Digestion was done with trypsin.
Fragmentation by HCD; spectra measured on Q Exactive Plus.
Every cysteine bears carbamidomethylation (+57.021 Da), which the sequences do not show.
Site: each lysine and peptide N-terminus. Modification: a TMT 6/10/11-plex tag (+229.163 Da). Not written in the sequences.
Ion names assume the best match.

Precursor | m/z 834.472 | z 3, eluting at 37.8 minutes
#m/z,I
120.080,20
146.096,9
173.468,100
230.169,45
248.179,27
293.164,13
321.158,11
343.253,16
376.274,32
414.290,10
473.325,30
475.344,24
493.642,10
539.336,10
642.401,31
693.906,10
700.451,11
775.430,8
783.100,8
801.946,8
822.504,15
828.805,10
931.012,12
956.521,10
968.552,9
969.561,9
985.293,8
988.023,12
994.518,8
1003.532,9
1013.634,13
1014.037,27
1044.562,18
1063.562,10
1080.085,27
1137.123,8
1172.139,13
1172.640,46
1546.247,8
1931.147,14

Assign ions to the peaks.
376.274 y1 +K; 475.344 y2 +V; 693.906 y7(2+); 801.946 y9(2+) +SE; 988.023 y13(2+); 1044.562 y14(2+) +L; 1080.085 y15(2+) +A; 343.253 b1 +I; 414.290 b2 +A; 642.401 b4 +LD; 956.521 b13(2+); 1014.037 b14(2+) +D; 1063.562 b15(2+) +V; 968.552 b8-H2O; 828.805 precursor-NH3(3+); 120.080 imm. F; 230.169 cleaved tag; 969.561 b8-H2O M+1

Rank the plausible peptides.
{"IALDVASSEFYKEDVK": "confident, 99%"}

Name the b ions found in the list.
b1, b2, b4, b13, b14 and b15.

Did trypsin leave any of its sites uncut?
The chain stayed uncut after K12, which makes 1.

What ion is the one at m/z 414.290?
The peak at m/z 414.290 is assigned to b2, which represents the first 2 residues (IA), charge 1+.